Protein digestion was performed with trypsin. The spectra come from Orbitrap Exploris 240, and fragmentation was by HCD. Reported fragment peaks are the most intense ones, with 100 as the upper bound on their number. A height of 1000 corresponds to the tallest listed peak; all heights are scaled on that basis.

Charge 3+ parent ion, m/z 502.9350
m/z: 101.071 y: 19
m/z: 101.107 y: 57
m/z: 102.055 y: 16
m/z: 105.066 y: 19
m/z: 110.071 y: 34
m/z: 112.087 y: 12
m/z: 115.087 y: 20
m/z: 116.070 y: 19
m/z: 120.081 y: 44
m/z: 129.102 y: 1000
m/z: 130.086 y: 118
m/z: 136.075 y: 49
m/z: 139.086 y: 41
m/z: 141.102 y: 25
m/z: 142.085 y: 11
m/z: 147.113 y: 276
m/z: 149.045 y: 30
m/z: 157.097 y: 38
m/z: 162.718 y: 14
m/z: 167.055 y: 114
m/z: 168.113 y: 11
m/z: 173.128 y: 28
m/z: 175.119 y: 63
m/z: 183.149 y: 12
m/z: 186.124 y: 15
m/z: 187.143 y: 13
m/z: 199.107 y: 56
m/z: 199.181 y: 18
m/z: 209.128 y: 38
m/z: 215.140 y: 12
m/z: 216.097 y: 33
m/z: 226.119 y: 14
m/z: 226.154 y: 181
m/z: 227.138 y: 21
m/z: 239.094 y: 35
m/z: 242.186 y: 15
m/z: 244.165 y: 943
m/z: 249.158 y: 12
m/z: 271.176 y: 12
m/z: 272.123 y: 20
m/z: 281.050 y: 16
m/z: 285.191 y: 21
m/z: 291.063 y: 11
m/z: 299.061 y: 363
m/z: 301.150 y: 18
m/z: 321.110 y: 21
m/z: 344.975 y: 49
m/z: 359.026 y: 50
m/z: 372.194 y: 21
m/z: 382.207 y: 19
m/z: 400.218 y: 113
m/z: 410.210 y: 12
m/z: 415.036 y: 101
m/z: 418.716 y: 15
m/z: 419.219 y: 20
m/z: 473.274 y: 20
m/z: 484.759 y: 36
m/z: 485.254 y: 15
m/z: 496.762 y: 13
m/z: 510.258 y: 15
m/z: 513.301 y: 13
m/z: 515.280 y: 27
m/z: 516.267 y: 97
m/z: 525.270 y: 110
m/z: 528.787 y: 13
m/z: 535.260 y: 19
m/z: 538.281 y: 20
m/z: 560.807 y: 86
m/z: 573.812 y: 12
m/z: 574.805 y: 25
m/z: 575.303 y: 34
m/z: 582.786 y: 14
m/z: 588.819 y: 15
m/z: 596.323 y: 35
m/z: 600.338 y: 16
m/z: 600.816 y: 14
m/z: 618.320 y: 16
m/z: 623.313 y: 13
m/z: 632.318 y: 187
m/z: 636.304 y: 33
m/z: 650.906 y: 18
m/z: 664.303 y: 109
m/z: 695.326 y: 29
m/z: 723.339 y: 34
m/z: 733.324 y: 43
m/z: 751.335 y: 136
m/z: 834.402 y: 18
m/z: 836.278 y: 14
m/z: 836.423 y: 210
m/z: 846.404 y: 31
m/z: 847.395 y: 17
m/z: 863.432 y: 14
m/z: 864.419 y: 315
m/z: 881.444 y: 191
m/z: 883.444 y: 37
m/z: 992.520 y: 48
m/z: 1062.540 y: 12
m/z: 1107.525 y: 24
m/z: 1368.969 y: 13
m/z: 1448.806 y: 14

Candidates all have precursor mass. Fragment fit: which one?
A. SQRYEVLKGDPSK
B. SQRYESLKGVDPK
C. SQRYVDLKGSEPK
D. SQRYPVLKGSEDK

Answer: B
The b and y ion matches total 5 for A, 14 for B, 6 for C and 5 for D.

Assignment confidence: 0.99
Labelled peaks: [(101.07, "Imm-Q"), (101.11, "Imm-K"), (102.06, "Imm-E"), (112.09, "Imm-R-17"), (129.10, "y1-18"), (130.09, "y1-17"), (136.08, "Imm-Y"), (147.11, "y1"), (157.10, "int(GV)"), (186.12, "int(KG)"), (216.10, "b2"), (226.15, "y2-18"), (227.14, "y2-17"), (242.19, "int(LK)"), (244.17, "y2"), (272.12, "int(GVD)"), (285.19, "int(KGV)"), (372.19, "b3"), (400.22, "int(KGVD)"), (496.76, "b8^2"), (515.28, "y5"), (516.27, "b9-18^2"), (525.27, "b9^2"), (535.26, "b4"), (574.81, "b10^2"), (575.30, "b10^2 13C"), (623.31, "b11-18^2"), (632.32, "b11^2"), (636.30, "a5"), (664.30, "b5"), (723.34, "a6"), (733.32, "b6-18"), (751.34, "b6"), (836.42, "a7"), (846.40, "b7-18"), (847.40, "b7-17"), (864.42, "b7"), (992.52, "b8")]